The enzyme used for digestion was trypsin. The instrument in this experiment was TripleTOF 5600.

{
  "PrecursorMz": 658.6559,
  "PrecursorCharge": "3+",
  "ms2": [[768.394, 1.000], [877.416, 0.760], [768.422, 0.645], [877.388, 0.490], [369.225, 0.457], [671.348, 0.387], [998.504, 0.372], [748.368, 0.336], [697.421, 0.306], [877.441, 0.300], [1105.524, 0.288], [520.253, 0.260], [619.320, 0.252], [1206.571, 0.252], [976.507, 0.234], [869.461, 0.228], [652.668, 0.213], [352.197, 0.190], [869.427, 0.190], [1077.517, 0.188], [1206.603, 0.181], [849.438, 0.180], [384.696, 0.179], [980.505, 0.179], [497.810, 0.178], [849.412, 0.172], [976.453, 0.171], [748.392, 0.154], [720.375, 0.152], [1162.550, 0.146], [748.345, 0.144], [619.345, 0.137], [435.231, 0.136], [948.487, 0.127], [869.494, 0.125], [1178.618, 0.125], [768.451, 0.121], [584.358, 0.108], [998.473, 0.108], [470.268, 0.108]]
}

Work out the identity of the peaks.
369.225 [y3 +PPR], 470.268 [y4 +T], 671.348 [y6 +NS], 768.394 [y7 +P], 384.696 [y7²⁺], 869.461 [y8 +T], 435.231 [y8²⁺], 998.504 [y9 +E], 520.253 [b4], 619.320 [b5 +V], 748.368 [b6 +E], 877.416 [b7 +E], 1105.524 [b9 +VE], 1206.571 [b10 +T], 352.197 [y3-NH3], 720.375 [a6], 849.412 [a7]

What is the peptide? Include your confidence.
RSFEVEEVETPNSTPPR [0.99]

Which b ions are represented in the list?
b4, b5, b6, b7, b9 and b10.

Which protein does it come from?
Septin-9 (SEPTIN9, Q9UHD8), residues 29 to 45.

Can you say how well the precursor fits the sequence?
theoretical_mz=658.6570; error=-1.6 ppm.